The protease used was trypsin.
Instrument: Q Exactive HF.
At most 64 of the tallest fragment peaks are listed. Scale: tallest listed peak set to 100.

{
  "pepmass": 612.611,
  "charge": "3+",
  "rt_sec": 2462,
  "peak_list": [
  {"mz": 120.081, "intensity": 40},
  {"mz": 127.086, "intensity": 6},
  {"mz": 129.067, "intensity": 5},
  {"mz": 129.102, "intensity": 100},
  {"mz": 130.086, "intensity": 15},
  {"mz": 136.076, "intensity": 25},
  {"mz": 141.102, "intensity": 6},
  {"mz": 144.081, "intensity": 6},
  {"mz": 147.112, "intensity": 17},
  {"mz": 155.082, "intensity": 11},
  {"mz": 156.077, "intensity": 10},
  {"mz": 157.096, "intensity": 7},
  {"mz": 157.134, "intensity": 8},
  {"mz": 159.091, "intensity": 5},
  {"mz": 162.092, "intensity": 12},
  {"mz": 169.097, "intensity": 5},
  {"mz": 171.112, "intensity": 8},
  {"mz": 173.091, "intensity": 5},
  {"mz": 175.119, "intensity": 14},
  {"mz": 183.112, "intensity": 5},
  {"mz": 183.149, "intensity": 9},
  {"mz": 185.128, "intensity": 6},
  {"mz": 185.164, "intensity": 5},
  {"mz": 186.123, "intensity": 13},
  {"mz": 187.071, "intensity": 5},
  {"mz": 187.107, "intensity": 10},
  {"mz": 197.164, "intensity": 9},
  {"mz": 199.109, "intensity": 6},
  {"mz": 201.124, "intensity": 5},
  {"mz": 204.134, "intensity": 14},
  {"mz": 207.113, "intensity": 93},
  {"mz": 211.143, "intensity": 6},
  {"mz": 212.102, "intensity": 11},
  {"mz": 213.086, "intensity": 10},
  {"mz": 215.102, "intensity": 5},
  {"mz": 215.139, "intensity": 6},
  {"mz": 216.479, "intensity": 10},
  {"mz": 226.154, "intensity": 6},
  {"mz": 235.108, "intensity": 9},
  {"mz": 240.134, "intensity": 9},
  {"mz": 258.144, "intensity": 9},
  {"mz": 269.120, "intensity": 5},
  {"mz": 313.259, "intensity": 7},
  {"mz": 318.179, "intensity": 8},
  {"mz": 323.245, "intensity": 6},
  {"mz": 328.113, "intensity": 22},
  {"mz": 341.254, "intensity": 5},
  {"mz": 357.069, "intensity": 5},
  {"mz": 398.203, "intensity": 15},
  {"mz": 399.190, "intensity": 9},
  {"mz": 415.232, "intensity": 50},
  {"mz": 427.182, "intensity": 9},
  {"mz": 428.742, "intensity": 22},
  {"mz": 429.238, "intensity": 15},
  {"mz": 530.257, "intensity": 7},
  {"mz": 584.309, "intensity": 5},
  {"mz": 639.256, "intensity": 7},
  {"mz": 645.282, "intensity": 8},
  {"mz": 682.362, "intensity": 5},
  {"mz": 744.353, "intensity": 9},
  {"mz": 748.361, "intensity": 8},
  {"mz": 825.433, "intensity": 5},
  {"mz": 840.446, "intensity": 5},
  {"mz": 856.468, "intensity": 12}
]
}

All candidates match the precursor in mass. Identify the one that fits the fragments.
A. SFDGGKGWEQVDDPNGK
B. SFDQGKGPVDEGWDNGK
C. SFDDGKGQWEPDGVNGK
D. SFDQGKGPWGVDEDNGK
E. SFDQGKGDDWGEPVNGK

Choose A, SFDGGKGWEQVDDPNGK.

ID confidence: 99%
What each peak is: 129.102 -> y1-H2O, 207.113 -> a2, 415.232 -> y4, 120.081 -> Imm-F, 328.113 -> int DDP, 147.112 -> y1, 130.086 -> y1-NH3, 398.203 -> y4-NH3, 204.134 -> y2, 186.123 -> y2-H2O, 187.107 -> y2-NH3, 744.353 -> y7, 427.182 -> int VDDP, 235.108 -> b2, 318.179 -> y3, 645.282 -> y6, 530.257 -> y5, 159.091 -> Imm-W